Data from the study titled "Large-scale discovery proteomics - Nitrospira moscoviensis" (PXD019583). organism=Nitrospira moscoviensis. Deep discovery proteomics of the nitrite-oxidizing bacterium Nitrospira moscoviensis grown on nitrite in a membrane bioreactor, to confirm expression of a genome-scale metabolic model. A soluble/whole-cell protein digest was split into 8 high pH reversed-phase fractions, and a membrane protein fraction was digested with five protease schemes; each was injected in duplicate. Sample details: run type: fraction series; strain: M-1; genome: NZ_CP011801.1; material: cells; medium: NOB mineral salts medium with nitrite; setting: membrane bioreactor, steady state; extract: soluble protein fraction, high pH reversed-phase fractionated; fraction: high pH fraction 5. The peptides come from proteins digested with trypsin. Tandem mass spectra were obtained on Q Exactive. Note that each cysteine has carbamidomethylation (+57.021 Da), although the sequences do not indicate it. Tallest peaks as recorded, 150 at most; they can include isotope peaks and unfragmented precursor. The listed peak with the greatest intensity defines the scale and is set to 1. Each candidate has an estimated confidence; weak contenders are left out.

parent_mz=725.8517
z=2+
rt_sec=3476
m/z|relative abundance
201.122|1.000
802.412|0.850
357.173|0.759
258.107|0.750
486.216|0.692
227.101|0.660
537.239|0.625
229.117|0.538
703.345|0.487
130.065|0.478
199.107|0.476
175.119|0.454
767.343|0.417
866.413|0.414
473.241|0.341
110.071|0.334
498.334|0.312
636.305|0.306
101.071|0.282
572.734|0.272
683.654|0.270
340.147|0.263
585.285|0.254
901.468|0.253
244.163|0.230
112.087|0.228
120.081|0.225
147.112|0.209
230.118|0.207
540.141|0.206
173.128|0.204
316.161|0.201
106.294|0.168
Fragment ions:
| m/z | ion |
|---|---|
| 175.12 | y1 +R |
| 537.24 | y5 |
| 636.31 | y6 +V |
| 767.34 | y7 +M |
| 866.41 | y8 +V |
| 229.12 | b2 +DI |
| 357.17 | b3 +Q |
| 486.22 | b4 +E |
| 585.29 | b5 +V |
| 473.24 | y5-64 |
| 703.35 | y7-64 |
| 802.41 | y8-64 |
| 340.15 | b3-17 |
| 201.12 | a2 |
| 258.11 | int. QE |
| 101.07 | imm Q |
| 112.09 | imm R-17 |
| 230.12 | b2 iso1 |
Peptide call: DIQEVVMVGGM(ox)TR (0.99)
Precursor error: -4.6 ppm
Explained intensity: 66%
Protein match: Chaperone protein DnaK (dnaK, A0A0K2GDF1)
Position in protein: 328-340
Taxon: Nitrospira moscoviensis
Observed mass: 1449.689 Da
Residues the ladder does not order: D1-I2, G9-T12